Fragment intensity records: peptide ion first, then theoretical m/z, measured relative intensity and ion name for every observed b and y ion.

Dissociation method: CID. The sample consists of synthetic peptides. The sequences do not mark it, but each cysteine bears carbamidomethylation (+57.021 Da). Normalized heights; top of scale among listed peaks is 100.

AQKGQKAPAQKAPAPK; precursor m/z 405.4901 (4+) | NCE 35
147.113 / 3 (y1+)
200.103 / 18 (b2+)
206.631 / 15 (y4++)
242.150 / 13 (y5++)
244.166 / 37 (y2+)
257.143 / 2 (b5++)
294.171 / 1 (b9+++)
303.184 / 16 (y9+++)
306.197 / 4 (y6++)
315.203 / 6 (y3+)
321.190 / 6 (b6++)
326.863 / 10 (y10+++)
328.198 / 3 (b3+)
336.858 / 2 (b10+++)
356.709 / 29 (b7++)
369.561 / 4 (y11+++)
370.227 / 1 (y7++)
379.556 / 4 (b11+++)
385.219 / 29 (b4+)
412.255 / 59 (y4+)
431.254 / 19 (y13+++)
435.586 / 7 (b13+++)
440.754 / 9 (b9++)
454.272 / 80 (y9++)
459.265 / 36 (b14+++)
473.953 / 100 (y14+++)
483.293 / 31 (y5+)
489.790 / 24 (y10++)
491.616 / 29 (b15+++)
504.783 / 35 (b10++)
513.278 / 35 (b5+)
516.639 / 19 (y15+++)
553.838 / 9 (y11++)
568.830 / 35 (b11++)
604.349 / 7 (b12++)
611.388 / 13 (y6+)
641.373 / 9 (b6+)
646.378 / 12 (y13++)
652.875 / 6 (b13++)
688.394 / 7 (b14++)
712.410 / 6 (b7+)
739.446 / 3 (y7+)
809.463 / 6 (b8+)
810.483 / 1 (y8+)
880.500 / 1 (b9+)
1008.559 / 1 (b10+)

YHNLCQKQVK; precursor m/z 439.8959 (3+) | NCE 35
147.113 / 23 (y1+)
187.624 / 17 (y3++)
246.181 / 21 (y2+)
301.130 / 60 (b2+)
344.647 / 2 (b5++)
374.240 / 53 (y3+)
395.716 / 5 (y6++)
408.677 / 6 (b6++)
415.172 / 85 (b3+)
452.258 / 23 (y7++)
472.724 / 43 (b7++)
502.335 / 3 (y4+)
509.279 / 100 (y8++)
528.257 / 16 (b4+)
536.753 / 33 (b8++)
577.809 / 81 (y9++)
586.287 / 56 (b9++)
816.346 / 2 (b6+)
903.508 / 1 (y7+)
944.441 / 1 (b7+)

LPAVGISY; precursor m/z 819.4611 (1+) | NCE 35
269.113 / 5 (y2+)
282.181 / 5 (b3+)
381.250 / 15 (b4+)
382.197 / 2 (y3+)
438.271 / 52 (b5+)
439.219 / 2 (y4+)
538.287 / 22 (y5+)
551.355 / 100 (b6+)
609.324 / 5 (y6+)
638.387 / 36 (b7+)
706.377 / 17 (y7+)

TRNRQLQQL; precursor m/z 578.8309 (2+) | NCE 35
258.156 / 11 (b2+)
260.160 / 12 (y2+)
264.654 / 4 (b4++)
328.683 / 7 (b5++)
372.199 / 11 (b3+)
385.225 / 15 (b6++)
388.219 / 4 (y3+)
449.254 / 44 (b7++)
450.257 / 4 (y7++)
501.303 / 3 (y4+)
513.284 / 100 (b8++)
528.300 / 40 (b4+)
629.362 / 5 (y5+)
656.359 / 4 (b5+)
769.443 / 5 (b6+)
785.463 / 11 (y6+)
897.501 / 1 (b7+)
899.506 / 32 (y7+)

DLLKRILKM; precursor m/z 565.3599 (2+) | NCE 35
229.118 / 4 (b2+)
252.664 / 3 (y4++)
278.153 / 6 (y2+)
391.237 / 1 (y3+)
394.762 / 2 (y6++)
426.787 / 5 (b7++)
451.304 / 12 (y7++)
490.834 / 100 (b8++)
504.321 / 2 (y4+)
507.846 / 19 (y8++)
626.398 / 3 (b5+)
660.423 / 6 (y5+)
739.482 / 8 (b6+)
788.518 / 9 (y6+)
852.567 / 27 (b7+)
901.602 / 4 (y7+)
980.661 / 3 (b8+)

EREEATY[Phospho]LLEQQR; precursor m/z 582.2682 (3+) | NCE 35
175.119 / 8 (y1+)
216.122 / 6 (y3++)
272.622 / 2 (b4++)
280.643 / 4 (y4++)
286.151 / 5 (b2+)
303.178 / 16 (y2+)
337.185 / 7 (y5++)
358.664 / 5 (b6++)
393.727 / 4 (y6++)
415.194 / 2 (b3+)
431.236 / 23 (y3+)
480.179 / 24 (b7++)
515.242 / 11 (y7++)
536.721 / 45 (b8++)
544.236 / 10 (b4+)
560.279 / 100 (y4+)
565.766 / 12 (y8++)
593.263 / 20 (b9++)
601.284 / 8 (y9++)
615.273 / 9 (b5+)
657.784 / 33 (b10++)
665.806 / 3 (y10++)
673.363 / 24 (y5+)
716.321 / 4 (b6+)
721.814 / 20 (b11++)
730.327 / 2 (y11++)
786.447 / 27 (y6+)
808.377 / 8 (y12++)
959.351 / 23 (b7+)
1072.435 / 17 (b8+)
1185.519 / 4 (b9+)

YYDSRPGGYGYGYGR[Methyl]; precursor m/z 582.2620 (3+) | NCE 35
327.134 / 7 (b2+)
409.219 / 1 (y3+)
442.161 / 2 (b3+)
466.241 / 7 (y4+)
530.230 / 2 (b9++)
530.746 / 8 (y10++)
558.741 / 4 (b10++)
608.797 / 2 (y11++)
629.304 / 2 (y5+)
640.273 / 5 (b11++)
652.313 / 15 (y12++)
668.783 / 1 (b12++)
685.294 / 3 (b5+)
686.326 / 4 (y6+)
709.826 / 100 (y13++)
791.358 / 16 (y14++)

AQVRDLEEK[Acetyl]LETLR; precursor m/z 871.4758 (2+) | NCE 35
288.203 / 5 (y2+)
299.171 / 4 (b3+)
389.251 / 47 (y3+)
455.272 / 22 (b4+)
518.293 / 24 (y4+)
530.288 / 1 (y8++)
556.291 / 14 (b9++)
570.299 / 67 (b5+)
586.830 / 3 (y9++)
612.833 / 8 (b10++)
631.377 / 27 (y5+)
644.343 / 1 (y10++)
677.354 / 1 (b11++)
683.383 / 18 (b6+)
722.394 / 13 (y11++)
727.878 / 5 (b12++)
771.928 / 28 (y12++)
784.420 / 17 (b13++)
801.483 / 96 (y6+)
812.426 / 95 (b7+)
835.957 / 6 (y13++)
930.525 / 100 (y7+)
941.469 / 79 (b8+)
1059.568 / 45 (y8+)
1111.574 / 43 (b9+)
1172.652 / 92 (y9+)
1224.658 / 34 (b10+)
1287.679 / 64 (y10+)
1353.701 / 82 (b11+)
1454.749 / 13 (b12+)
1567.833 / 31 (b13+)

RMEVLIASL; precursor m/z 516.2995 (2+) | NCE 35
219.134 / 28 (y2+)
290.171 / 25 (y3+)
371.718 / 4 (b6++)
403.255 / 13 (y4+)
407.236 / 31 (b7++)
417.191 / 7 (b3+)
450.752 / 100 (b8++)
629.344 / 18 (b5+)
742.428 / 63 (b6+)
813.465 / 51 (b7+)
900.497 / 16 (b8+)

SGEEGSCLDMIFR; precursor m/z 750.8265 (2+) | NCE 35
274.103 / 8 (b3+)
322.187 / 58 (y2+)
397.715 / 3 (y6++)
403.146 / 20 (b4+)
435.271 / 49 (y3+)
460.167 / 11 (b5+)
477.730 / 8 (y7++)
521.246 / 7 (y8++)
547.199 / 14 (b6+)
549.757 / 4 (y9++)
566.312 / 58 (y4+)
614.278 / 23 (y10++)
678.800 / 23 (y11++)
681.339 / 80 (y5+)
707.230 / 41 (b7+)
794.423 / 45 (y6+)
820.314 / 18 (b8+)
935.341 / 37 (b9+)
954.454 / 73 (y7+)
1041.486 / 51 (y8+)
1066.382 / 28 (b10+)
1098.507 / 100 (y9+)
1179.466 / 45 (b11+)
1227.550 / 28 (y10+)
1326.534 / 23 (b12+)
1356.592 / 3 (y11+)
1413.614 / 3 (y12+)

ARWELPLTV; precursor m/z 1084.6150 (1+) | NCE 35
414.225 / 5 (b3+)
429.271 / 22 (y4+)
542.355 / 12 (y5+)
543.267 / 100 (b4+)
656.352 / 59 (b5+)
671.397 / 2 (y6+)
753.404 / 6 (b6+)
857.477 / 5 (y7+)
866.488 / 8 (b7+)
967.536 / 58 (b8+)
1013.578 / 5 (y8+)

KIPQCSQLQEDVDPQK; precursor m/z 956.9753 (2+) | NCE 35
372.224 / 28 (y3+)
487.251 / 4 (y4+)
586.320 / 7 (y5+)
701.346 / 5 (y6+)
714.360 / 3 (b6+)
830.389 / 4 (y7+)
836.386 / 100 (y14++)
842.419 / 3 (b7+)
883.923 / 1 (b15++)
892.928 / 13 (y15++)
1071.532 / 4 (y9+)
1083.562 / 2 (b9+)
1199.590 / 1 (y10+)
1212.604 / 2 (b10+)
1286.622 / 3 (y11+)
1327.631 / 6 (b11+)
1426.699 / 3 (b12+)
1446.653 / 6 (y12+)
1541.726 / 26 (b13+)
1671.764 / 4 (y14+)

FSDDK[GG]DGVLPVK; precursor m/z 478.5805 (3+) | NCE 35
147.113 / 5 (y1+)
172.121 / 2 (y3++)
228.663 / 13 (y4++)
235.108 / 52 (b2+)
246.181 / 2 (y2+)
278.197 / 14 (y5++)
306.708 / 3 (y6++)
343.234 / 68 (y3+)
350.135 / 5 (b3+)
354.153 / 11 (b5++)
364.221 / 6 (y7++)
411.667 / 48 (b6++)
440.178 / 22 (b7++)
456.318 / 100 (y4+)
465.162 / 22 (b4+)
485.290 / 16 (y8++)
489.712 / 20 (b8++)
542.803 / 11 (y9++)
546.254 / 16 (b9++)
555.386 / 23 (y5+)
594.780 / 3 (b10++)
600.317 / 41 (y10++)
612.408 / 40 (y6+)
644.314 / 34 (b11++)
707.299 / 8 (b5+)
727.435 / 14 (y7+)
822.326 / 6 (b6+)
879.348 / 10 (b7+)
978.416 / 6 (b8+)
1091.500 / 1 (b9+)

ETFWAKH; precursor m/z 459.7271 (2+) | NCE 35
156.077 / 100 (y1+)
231.098 / 16 (b2+)
271.148 / 11 (y4++)
284.172 / 20 (y2+)
344.682 / 56 (y5++)
355.209 / 60 (y3+)
378.166 / 10 (b3+)
382.192 / 2 (b6++)
395.206 / 51 (y6++)
541.288 / 61 (y4+)
564.245 / 9 (b4+)
635.282 / 26 (b5+)
688.357 / 69 (y5+)
763.377 / 17 (b6+)
789.404 / 4 (y6+)